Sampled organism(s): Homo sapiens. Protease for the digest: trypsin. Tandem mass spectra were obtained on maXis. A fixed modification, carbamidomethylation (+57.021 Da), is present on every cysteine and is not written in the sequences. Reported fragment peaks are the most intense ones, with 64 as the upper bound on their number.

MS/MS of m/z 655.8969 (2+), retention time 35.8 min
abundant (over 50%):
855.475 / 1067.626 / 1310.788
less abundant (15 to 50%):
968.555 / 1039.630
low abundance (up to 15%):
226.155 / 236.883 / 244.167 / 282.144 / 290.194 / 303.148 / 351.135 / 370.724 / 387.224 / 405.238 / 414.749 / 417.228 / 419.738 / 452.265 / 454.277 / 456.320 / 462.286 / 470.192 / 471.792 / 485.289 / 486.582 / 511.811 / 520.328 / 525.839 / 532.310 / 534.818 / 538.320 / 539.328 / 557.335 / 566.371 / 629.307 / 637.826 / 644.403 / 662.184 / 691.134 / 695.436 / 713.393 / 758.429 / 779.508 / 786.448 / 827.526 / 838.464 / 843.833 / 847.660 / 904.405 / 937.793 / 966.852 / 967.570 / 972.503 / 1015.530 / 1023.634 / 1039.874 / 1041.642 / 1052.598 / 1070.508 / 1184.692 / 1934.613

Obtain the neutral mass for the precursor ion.
That works out to 1309.779 Da: (m/z − 1.00728) × 2.

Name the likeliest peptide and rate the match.
#1 PYRIPLDLVPK (prob. 0.99)

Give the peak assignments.
y2 244.17, y4 456.32, y9^2 525.84, b3 417.23, b6^2 370.72, b7 855.48, b8 968.56, b9 1067.63, y2-18 226.16, a9 1039.63, precursor 1310.79

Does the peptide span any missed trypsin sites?
The count is 1, after R3.